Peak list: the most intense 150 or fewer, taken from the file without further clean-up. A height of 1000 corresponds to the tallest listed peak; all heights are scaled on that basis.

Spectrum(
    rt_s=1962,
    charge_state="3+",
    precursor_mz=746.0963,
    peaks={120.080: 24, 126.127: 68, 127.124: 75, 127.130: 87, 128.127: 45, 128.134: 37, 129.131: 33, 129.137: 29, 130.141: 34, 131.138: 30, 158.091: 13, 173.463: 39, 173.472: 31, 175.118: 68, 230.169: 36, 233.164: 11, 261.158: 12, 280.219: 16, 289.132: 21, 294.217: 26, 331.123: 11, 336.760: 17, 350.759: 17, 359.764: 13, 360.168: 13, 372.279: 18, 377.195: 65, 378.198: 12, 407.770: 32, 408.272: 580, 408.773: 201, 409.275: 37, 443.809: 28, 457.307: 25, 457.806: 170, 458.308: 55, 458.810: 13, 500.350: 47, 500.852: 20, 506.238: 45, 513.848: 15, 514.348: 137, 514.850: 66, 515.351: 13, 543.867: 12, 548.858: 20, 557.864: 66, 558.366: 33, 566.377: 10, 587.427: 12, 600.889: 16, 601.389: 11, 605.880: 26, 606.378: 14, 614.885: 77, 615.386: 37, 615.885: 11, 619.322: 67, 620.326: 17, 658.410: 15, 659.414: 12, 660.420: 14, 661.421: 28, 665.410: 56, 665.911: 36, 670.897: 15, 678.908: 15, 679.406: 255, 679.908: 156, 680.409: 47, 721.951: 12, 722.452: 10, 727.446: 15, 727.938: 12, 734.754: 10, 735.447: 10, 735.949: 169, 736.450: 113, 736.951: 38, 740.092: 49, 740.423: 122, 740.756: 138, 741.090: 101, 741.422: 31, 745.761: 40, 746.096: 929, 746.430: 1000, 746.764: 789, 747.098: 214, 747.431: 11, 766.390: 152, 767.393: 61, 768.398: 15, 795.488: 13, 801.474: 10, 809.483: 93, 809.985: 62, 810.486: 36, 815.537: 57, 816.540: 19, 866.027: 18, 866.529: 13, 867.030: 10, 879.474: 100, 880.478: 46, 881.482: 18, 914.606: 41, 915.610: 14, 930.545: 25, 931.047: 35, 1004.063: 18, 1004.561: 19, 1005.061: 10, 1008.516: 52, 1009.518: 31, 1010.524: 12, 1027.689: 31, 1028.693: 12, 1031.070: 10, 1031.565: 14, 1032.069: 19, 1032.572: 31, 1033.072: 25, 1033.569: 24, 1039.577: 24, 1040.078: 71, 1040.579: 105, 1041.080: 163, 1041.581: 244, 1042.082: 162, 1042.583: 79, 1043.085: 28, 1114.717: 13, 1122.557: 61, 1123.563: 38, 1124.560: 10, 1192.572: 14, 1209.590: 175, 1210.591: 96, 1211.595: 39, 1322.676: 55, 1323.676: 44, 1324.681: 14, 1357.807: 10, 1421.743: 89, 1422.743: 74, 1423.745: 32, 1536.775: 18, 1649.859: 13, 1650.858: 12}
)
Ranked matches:
* [TMT6plex]-K[TMT6plex]LDVISNELFIEAMR - 0.99
Formula: C95[13C]8H172N22[15N]2O28S | Monoisotopic mass: 2235.2703 Da | Precursor mass error: -1.4 ppm | Explained intensity: 83% | Cleavages seen: 13 of 14 | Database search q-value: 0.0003 | Protein: Fructose-1,6-bisphosphatase (CTHT_0042460, G0SAJ0) | Protein positions: 82-96 | Order taken from the database: A13-M14
Peak assignments: 120.080 Imm-F | 126.127 reporter ion | 127.124 reporter ion | 127.130 reporter ion | 128.127 reporter ion | 128.134 reporter ion | 129.131 reporter ion | 129.137 reporter ion | 130.141 reporter ion | 131.138 reporter ion | 158.091 y1-NH3 | 175.118 y1 | 230.169 whole tag | 233.164 int LF-CO | 261.158 int LF | 289.132 y2-NH3 | 294.217 b1(2+) | 331.123 int SNE | 350.759 b2(2+) | 360.168 y3-NH3 | 377.195 y3 | 378.198 y3+i | 408.272 b3(2+) | 408.773 b3(2+)+i | 409.275 b3(2+)+2i | 457.806 b4(2+) | 458.308 b4(2+)+i | 458.810 b4(2+)+2i | 506.238 y4 | 514.348 b5(2+) | 514.850 b5(2+)+i | 515.351 b5(2+)+2i | 548.858 b6-H2O(2+) | 557.864 b6(2+) | 558.366 b6(2+)+i | 587.427 b1 | 605.880 b7-H2O(2+) | 606.378 b7-H2O(2+)+i | 614.885 b7(2+) | 615.386 b7(2+)+i | 615.885 b7(2+)+2i | 619.322 y5 | 620.326 y5+i | 670.897 b8-NH3(2+) | 679.406 b8(2+) | 679.908 b8(2+)+i | 680.409 b8(2+)+2i | 735.949 b9(2+) | 736.450 b9(2+)+i | 736.951 b9(2+)+2i | 740.092 parent-H2O(3+) | 740.423 parent-NH3(3+) | 740.756 parent-NH3(3+)+i | 741.090 parent-NH3(3+)+2i | 741.422 parent-NH3(3+)+3i | 746.096 parent(3+) | 746.430 parent(3+)+i | 746.764 parent(3+)+2i | 747.098 parent(3+)+3i | 766.390 y6 | 767.393 y6+i | 768.398 y6+2i | 809.483 b10(2+) | 809.985 b10(2+)+i | 810.486 b10(2+)+2i | 815.537 b3 | 816.540 b3+i | 866.027 b11(2+) | 866.529 b11(2+)+i | 867.030 b11(2+)+2i | 879.474 y7 | 880.478 y7+i | 881.482 y7+2i | 914.606 b4 | 915.610 b4+i | 930.545 b12(2+) | 931.047 b12(2+)+i | 1008.516 y8 | 1009.518 y8+i | 1010.524 y8+2i | 1027.689 b5 | 1028.693 b5+i | 1114.717 b6 | 1122.557 y9 | 1123.563 y9+i | 1124.560 y9+2i | 1192.572 y10-NH3 | 1209.590 y10 | 1210.591 y10+i | 1211.595 y10+2i | 1322.676 y11 | 1323.676 y11+i | 1324.681 y11+2i | 1357.807 b8 | 1421.743 y12 | 1422.743 y12+i | 1423.745 y12+2i | 1536.775 y13 | 1649.859 y14 | 1650.858 y14+i

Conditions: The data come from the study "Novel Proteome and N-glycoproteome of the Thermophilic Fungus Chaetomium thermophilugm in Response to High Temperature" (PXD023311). The biological material was derived from Thermochaetoides thermophila. Sample details: strain: CGMCC 3.17990; material: mycelium; medium: CCM medium; time: 3 days growth; temperature: 30, 50 and 55 °C mixed in one TMT set; fraction: 12. Protease for the digest: trypsin. Acquisition details: instrument Q Exactive Plus, fragmentation HCD.